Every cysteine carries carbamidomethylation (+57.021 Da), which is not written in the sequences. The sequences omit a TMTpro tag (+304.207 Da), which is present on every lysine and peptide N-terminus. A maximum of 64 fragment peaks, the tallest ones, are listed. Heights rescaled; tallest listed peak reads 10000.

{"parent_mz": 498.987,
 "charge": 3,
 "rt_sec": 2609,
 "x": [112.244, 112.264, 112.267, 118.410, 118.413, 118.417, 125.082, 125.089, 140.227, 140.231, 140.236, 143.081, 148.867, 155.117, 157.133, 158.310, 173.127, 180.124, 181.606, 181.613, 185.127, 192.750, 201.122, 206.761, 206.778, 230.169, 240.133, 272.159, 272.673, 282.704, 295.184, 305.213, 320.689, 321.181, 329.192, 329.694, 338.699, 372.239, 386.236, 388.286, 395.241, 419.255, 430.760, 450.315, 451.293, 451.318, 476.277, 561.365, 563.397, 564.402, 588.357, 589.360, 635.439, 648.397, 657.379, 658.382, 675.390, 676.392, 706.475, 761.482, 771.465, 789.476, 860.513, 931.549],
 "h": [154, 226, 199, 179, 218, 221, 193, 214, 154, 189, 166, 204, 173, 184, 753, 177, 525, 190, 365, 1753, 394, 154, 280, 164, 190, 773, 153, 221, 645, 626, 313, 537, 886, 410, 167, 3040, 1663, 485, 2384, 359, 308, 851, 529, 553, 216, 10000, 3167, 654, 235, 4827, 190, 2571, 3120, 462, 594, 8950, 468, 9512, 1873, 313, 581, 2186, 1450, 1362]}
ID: NGLSLAALK
Probability correct: 0.99
Modifications: only the fixed ones
Monoisotopic mass: 1493.9427 Da
Protein: Histone H1.5 (H1-5, P16401)
Position in protein: 58-66
Neutral mass: 1493.939 Da
Residues whose order the peaks leave open: none
Peak assignments: 451.318 is y1, 564.402 is y2, 282.704 is y2(2+), 635.439 is y3, 706.475 is y4, 419.255 is b1, 476.277 is b2, 589.360 is b3, 676.392 is b4, 789.476 is b5, 860.513 is b6, 931.549 is b7, 658.382 is b4-H2O, 771.465 is b5-H2O, 561.365 is a3, 648.397 is a4, 761.482 is a5, 143.081 is internal AA, 157.133 is internal LA-CO, 173.127 is internal LS-CO, 185.127 is internal LA, 201.122 is internal LS, 272.159 is internal SLA, 305.213 is whole tag

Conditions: Sample species: Homo sapiens. Conditions of this sample: material: Merkel cell carcinoma cells. Digestion: trypsin. Mass spectrometer: Orbitrap Eclipse. Fragmentation method: HCD.